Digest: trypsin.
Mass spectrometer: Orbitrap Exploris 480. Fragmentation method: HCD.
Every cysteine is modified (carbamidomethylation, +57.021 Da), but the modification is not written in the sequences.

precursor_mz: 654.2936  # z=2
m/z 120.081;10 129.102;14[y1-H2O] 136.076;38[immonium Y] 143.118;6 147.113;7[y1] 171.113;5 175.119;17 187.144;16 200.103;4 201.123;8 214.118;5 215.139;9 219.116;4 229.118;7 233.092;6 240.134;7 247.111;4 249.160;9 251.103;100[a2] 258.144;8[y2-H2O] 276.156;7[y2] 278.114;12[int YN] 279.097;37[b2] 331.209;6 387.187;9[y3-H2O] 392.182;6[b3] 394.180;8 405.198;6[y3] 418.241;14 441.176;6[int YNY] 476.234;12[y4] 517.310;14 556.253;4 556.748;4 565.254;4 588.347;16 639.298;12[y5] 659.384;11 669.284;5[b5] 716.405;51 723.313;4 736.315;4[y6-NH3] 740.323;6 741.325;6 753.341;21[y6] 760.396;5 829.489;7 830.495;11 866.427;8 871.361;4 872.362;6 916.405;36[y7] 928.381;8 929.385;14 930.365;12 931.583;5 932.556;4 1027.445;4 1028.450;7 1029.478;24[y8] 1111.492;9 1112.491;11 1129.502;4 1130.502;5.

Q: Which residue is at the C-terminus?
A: K, that is, lysine.

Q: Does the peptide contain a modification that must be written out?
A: No, there is none to report.

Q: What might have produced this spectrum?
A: DYLYNYAEEK (prob. 99%)
Apparently also in the isolation window: VESEHSAMGVTLGAAVSGVR (3+), giving y1 175.119 | b2 229.118 | y3 331.209 | y4 418.241 | y5 517.310 | y6 588.347 | y7 659.384 | y8 716.405 | b7 740.323 | y9 829.489 | b8 871.361 | b9 928.381 | b10 1027.445